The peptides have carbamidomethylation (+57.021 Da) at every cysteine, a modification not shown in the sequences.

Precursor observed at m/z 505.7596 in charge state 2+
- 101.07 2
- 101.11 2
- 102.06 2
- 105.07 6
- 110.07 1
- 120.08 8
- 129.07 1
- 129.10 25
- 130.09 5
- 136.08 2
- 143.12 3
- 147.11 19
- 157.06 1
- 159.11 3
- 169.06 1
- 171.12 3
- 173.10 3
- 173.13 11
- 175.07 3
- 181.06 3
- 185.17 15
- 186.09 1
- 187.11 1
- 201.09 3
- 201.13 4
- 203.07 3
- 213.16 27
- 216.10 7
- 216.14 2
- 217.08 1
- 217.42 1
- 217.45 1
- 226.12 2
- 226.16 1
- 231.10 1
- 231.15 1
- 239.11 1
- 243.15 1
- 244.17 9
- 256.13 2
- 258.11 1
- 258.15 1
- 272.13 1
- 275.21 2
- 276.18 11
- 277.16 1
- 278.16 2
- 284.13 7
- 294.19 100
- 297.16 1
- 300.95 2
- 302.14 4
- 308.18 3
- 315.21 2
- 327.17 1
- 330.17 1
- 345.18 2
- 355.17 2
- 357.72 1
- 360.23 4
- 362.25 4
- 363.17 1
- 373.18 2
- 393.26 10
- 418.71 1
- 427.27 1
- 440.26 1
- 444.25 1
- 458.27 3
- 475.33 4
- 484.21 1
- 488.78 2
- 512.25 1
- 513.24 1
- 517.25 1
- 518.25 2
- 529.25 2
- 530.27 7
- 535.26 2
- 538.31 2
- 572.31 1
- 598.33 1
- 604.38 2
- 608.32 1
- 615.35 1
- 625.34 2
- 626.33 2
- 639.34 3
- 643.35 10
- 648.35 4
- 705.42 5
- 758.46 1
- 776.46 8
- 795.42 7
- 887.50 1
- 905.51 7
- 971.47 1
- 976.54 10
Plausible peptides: {"SQFIQEMK": "fairly high, 90%"}
Monoisotopic mass: 1009.4903 Da | Backbone bonds with an ion: 5 of 7
Fragment annotation:
129.10	y1-18
147.11	y1
120.08	immonium F
216.10	b2
795.42	y6
130.09	y1-17
648.35	y5
535.26	y4
278.16	y2
101.07	immonium Q
102.06	immonium E
101.11	immonium K
517.25	y4-18
363.17	b3

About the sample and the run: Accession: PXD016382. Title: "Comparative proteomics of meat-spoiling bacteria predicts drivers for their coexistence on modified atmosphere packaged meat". Cells lysed in 8 M urea by bead beating, reduced (DTT), alkylated (chloroacetamide), trypsin digested, desalted; nanoLC C18 50 min gradient on Q Exactive HF-X, DDA, HCD, positive mode, label-free quantification. The sample: material: bacterial cells; medium: meat simulation medium; time: exponential growth phase. The proteins underwent trypsin digestion. For these measurements the instrument was Q Exactive HF-X and fragmentation was done by HCD.